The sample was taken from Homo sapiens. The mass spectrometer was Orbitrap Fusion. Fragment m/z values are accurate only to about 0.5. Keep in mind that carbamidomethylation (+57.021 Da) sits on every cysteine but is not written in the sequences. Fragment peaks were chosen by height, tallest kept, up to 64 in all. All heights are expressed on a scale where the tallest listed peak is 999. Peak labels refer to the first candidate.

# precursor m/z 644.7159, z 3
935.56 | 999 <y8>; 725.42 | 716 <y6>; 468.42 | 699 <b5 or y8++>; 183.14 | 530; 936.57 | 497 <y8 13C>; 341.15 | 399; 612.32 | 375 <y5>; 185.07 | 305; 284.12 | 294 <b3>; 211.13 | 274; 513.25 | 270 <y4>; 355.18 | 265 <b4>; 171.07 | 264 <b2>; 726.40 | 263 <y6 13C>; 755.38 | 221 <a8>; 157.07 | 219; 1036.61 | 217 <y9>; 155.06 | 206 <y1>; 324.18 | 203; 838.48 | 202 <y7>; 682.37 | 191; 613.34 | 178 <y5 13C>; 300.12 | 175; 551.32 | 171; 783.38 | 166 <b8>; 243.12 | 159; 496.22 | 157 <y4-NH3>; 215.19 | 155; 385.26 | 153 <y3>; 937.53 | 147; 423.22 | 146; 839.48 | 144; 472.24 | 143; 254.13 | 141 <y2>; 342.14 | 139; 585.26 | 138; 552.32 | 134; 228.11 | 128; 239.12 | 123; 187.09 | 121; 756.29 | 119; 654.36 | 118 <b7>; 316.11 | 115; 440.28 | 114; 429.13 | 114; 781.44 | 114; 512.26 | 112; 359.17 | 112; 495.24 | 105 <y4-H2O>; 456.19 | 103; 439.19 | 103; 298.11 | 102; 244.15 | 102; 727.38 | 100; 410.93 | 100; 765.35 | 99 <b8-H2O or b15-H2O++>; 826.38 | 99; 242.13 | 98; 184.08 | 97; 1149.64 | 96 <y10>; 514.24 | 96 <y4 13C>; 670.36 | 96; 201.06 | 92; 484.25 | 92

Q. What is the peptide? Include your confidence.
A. GLLALEGELTPILVQMVK[Label:13C(6)15N(2)], probability 0.99

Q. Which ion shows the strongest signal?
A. At m/z 935.56: y8, corresponding to the last 8 residues (PILVQMVK), charge 1+.

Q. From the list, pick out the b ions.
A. b2, b3, b4, b7 and b8.